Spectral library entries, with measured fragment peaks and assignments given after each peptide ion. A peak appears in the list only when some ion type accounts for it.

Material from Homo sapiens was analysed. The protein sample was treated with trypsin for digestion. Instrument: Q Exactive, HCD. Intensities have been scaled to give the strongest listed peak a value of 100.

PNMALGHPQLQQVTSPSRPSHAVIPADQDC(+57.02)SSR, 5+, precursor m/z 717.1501
    110.072/64 (immonium H)
    141.102/37 (internal-PA-CO)
    169.097/25 (internal-PA)
    175.119/17 (y1)
    183.149/91 (internal-IP-CO)
    184.108/18 (a2)
    211.143/54 (internal-IP)
    212.103/100 (b2)
    226.119/32 (internal-PQ)
    242.150/8 (internal-QL)
    284.124/24 (internal-PAD)
    343.142/25 (b3)
    349.183/9 (y3)
    414.178/8 (b4)
    509.213/56 (y4)
    518.212/56 (y9^2)
    530.273/9 (b10^2)
    585.299/11 (b11-H2O^2)
    594.306/10 (b11^2)
    594.803/10 (b11^2+i)
    624.237/9 (y5)
    649.824/8 (b12-NH3^2)
    658.332/26 (b12^2)
    721.347/28 (b7)
    735.270/9 (y6-NH3)
    752.297/26 (y6)
    867.326/28 (y7)
    938.360/18 (y8)
    1020.520/8 (b19^2)
    1035.410/66 (y9)
Estimated probability: 99%

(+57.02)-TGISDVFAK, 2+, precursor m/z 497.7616
    120.081/69 (immonium F)
    129.102/44 (y1-H2O)
    130.086/42 (y1-NH3)
    131.081/49 (a1)
    147.113/38 (y1)
    188.103/23 (a2)
    198.087/52 (b2-H2O)
    200.139/13 (y2-H2O)
    201.123/21 (y2-NH3)
    216.098/100 (b2)
    218.150/50 (y2)
    302.134/36 (internal-SDV)
    316.148/13 (internal-ISD)
    365.218/58 (y3)
    449.202/16 (internal-SDVF)
    464.287/51 (y4)
    531.241/11 (b5)
    579.311/17 (y5)
    666.345/98 (y6)
    779.429/23 (y7)
    836.453/24 (y8)
Estimated probability: 90%